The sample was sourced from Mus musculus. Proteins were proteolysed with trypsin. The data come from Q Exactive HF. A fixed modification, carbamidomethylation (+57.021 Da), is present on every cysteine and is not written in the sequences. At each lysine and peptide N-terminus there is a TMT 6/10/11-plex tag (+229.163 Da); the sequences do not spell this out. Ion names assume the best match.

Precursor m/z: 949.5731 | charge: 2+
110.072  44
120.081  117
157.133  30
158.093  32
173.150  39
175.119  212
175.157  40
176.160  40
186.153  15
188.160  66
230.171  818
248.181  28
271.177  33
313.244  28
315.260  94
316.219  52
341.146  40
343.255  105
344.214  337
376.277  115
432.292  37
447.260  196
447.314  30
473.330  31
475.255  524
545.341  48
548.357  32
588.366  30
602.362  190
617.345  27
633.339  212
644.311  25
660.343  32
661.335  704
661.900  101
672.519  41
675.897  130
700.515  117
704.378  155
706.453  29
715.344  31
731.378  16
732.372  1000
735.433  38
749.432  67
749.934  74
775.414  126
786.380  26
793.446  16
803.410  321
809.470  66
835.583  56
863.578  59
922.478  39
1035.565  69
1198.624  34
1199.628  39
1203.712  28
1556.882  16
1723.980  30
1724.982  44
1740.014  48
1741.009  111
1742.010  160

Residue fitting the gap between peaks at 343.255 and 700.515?
The gap amounts to 357.260; the matching residue is lysine (K) with a TMT 6/10/11-plex tag at residue mass 357.258.

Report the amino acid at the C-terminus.
Residue: arginine (R).

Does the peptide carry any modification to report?
No.

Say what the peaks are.
120.081 -> imm F, 158.093 -> y1-NH3, 175.119 -> y1, 230.171 -> tag ion, 271.177 -> y2-NH3, 315.260 -> a1, 341.146 -> int PEN, 343.255 -> b1, 545.341 -> b5++, 548.357 -> y4, 602.362 -> b6++, 672.519 -> a2, 675.897 -> b7++, 700.515 -> b2, 749.432 -> b8++, 749.934 -> b8++ isotope, 809.470 -> y6, 835.583 -> a3, 863.578 -> b3, 1035.565 -> y8, 1198.624 -> y9, 1199.628 -> y9 isotope, 1203.712 -> b6

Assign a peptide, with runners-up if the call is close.
IKYPENFFLLR
Confidence: 99%

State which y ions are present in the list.
y1, y4, y6, y8 and y9.

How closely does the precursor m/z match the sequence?
+4.5 ppm, based on a calculated m/z of 949.5688.

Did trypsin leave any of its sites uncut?
1 (after K2).

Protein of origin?
Serine/threonine-protein phosphatase PP1-beta catalytic subunit (Ppp1cb, P62141), residues 111 to 121 (other genes whose proteins hold it: 1).